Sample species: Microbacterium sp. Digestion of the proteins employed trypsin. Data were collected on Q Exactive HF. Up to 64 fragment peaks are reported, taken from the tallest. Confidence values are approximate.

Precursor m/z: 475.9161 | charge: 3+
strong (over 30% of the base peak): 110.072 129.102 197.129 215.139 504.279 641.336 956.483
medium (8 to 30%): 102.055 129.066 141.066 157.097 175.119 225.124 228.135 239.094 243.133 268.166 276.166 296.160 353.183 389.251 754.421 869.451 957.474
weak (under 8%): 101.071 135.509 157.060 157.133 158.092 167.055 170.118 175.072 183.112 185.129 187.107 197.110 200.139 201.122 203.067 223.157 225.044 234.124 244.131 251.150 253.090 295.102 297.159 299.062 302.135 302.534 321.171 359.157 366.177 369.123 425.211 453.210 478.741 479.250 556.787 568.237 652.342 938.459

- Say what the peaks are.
  101.07 → int(AG-CO)
102.06 → a1
110.07 → imm. H
129.07 → int(AG)
129.10 → int(GV-CO)
157.10 → int(GV)
157.13 → int(LA-CO)
158.09 → y1-NH3
175.07 → int(SD-CO)
175.12 → y1
185.13 → int(LA)
187.11 → int(VS)
203.07 → int(SD)
215.14 → a2
223.16 → int(LH-CO)
225.12 → b2-H2O
228.14 → int(AGV)
243.13 → b2
244.13 → y4-NH3^2
251.15 → int(LH)
276.17 → y2
296.16 → b3-H2O
302.14 → int(VSD)
321.17 → y5^2
353.18 → b4-H2O
359.16 → int(GVSD)
366.18 → int(DLH)
389.25 → y3
453.21 → int(SDLH)
478.74 → y8^2
504.28 → y4
556.79 → y10^2
641.34 → y5
754.42 → y6
869.45 → y7
938.46 → y8-H2O
956.48 → y8

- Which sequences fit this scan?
  ELAGVSDLHDLTR
Confidence: 99%